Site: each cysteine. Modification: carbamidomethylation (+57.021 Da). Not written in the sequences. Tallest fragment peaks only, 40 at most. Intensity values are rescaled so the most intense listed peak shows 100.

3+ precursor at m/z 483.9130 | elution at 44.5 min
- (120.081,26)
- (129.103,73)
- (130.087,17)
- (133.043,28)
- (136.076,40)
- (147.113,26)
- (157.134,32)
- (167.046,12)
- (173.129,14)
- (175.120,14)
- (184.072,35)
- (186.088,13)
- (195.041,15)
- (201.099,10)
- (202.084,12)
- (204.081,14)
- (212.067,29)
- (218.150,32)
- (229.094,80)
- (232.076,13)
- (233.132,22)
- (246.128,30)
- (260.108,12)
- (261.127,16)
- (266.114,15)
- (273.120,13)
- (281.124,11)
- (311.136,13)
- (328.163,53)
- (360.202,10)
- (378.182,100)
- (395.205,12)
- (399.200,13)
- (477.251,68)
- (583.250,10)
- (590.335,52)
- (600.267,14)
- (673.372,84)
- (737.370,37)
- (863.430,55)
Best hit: NNVANSLM(ox)IACVK
P(correct): 0.99
Modifications: oxidation on M8 | Monoisotopic mass: 1448.7116 Da | Mass error: +3.9 ppm | Share of listed intensity explained: 52% | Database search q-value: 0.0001 | From protein: Ornithine carbamoyltransferase (argF, S6A930) | Residues: 174-186 | Residues the ladder does not order: N5-L7, A10-V12
Annotation:
129.103 y1-18
130.087 y1-17
133.043 Imm-C(cam)
147.113 y1
201.099 a2
212.067 b2-17
229.094 b2
273.120 int(ANS)
311.136 b3-17
328.163 b3
399.200 b4
477.251 y4
583.250 b6-17
590.335 y5
673.372 y6-64
737.370 y6

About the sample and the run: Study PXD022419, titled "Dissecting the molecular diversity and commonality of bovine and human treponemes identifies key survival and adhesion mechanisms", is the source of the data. Recorded for this sample: organism: Treponema sp. T19; material: cell pellet. The enzyme used for digestion was trypsin. Note that the instrument was Q Exactive.